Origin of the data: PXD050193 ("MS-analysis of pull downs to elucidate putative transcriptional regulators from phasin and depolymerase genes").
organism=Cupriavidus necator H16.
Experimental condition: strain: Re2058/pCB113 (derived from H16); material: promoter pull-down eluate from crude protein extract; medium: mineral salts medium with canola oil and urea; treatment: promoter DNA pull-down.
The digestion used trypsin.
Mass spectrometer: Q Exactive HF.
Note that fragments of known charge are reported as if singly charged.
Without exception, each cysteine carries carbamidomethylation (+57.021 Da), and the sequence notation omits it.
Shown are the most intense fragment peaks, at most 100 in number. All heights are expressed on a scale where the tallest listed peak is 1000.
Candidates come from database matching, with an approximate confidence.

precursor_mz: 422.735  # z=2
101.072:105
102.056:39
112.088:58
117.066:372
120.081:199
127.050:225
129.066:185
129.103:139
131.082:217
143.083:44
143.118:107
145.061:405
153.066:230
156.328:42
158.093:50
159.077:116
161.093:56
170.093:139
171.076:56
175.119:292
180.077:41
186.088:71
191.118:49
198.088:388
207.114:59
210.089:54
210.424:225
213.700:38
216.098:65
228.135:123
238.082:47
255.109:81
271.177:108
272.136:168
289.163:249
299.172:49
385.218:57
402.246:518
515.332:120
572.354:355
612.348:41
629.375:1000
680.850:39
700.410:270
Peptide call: GSAGGLINR
Estimated confidence: confident, 99%
Alternative assignments: n/a
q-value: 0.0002
Assigned peaks:
m/z 101.072: internal-AG-28
m/z 112.088: immonium R-17
m/z 117.066: a2
m/z 127.050: b2-18
m/z 129.066: internal-AG
m/z 131.082: internal-SA-28
m/z 145.061: b2
m/z 158.093: y1-17
m/z 159.077: internal-SA
m/z 175.119: y1
m/z 186.088: internal-AGG
m/z 198.088: b3-18
m/z 216.098: b3
m/z 228.135: internal-IN
m/z 255.109: b4-18
m/z 272.136: y2-17
m/z 289.163: y2
m/z 299.172: internal-AGGL
m/z 385.218: y3-17
m/z 402.246: y3
m/z 515.332: y4
m/z 572.354: y5
m/z 612.348: y6-17
m/z 629.375: y6
m/z 700.410: y7